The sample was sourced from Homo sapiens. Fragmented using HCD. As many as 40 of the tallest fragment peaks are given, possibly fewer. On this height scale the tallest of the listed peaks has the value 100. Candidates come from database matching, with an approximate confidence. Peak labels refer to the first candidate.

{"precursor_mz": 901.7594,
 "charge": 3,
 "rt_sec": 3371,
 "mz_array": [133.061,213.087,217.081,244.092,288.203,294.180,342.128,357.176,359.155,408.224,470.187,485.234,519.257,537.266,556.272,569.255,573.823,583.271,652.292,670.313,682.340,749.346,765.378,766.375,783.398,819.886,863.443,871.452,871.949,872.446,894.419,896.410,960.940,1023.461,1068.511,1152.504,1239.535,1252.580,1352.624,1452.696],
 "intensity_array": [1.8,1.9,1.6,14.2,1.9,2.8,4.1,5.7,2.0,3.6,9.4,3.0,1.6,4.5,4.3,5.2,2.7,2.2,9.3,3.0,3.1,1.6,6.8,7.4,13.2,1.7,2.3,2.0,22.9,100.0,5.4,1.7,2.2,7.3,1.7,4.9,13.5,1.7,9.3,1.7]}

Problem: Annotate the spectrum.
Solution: 294.180 (y2); 408.224 (y3); 537.266 (y4); 652.292 (y5); 765.378 (y6); 894.419 (y7); 1023.461 (y8); 1152.504 (y9); 1239.535 (y10); 1352.624 (y11); 960.940 (y16^2); 244.092 (b2); 357.176 (b3); 485.234 (b4); 556.272 (b5); 670.313 (b6); 783.398 (b7); 1252.580 (b11); 519.257 (y4-H2O); 766.375 (b7-NH3); 213.087 (internal-PD); 217.081 (internal-SE); 342.128 (internal-PDE); 470.187 (internal-PDEQ); 569.255 (internal-PDEQV); 682.340 (internal-PDEQVL)

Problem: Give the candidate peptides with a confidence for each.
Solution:
#1 DQIQANLPDEQVLSEEEIDENFK [99%]

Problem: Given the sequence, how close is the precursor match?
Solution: A theoretical m/z of 901.7592 puts the error at +0.2 ppm.

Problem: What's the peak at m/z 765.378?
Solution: Peak at m/z 765.378, assigned y6: the last 6 residues (IDENFK), charge 1+.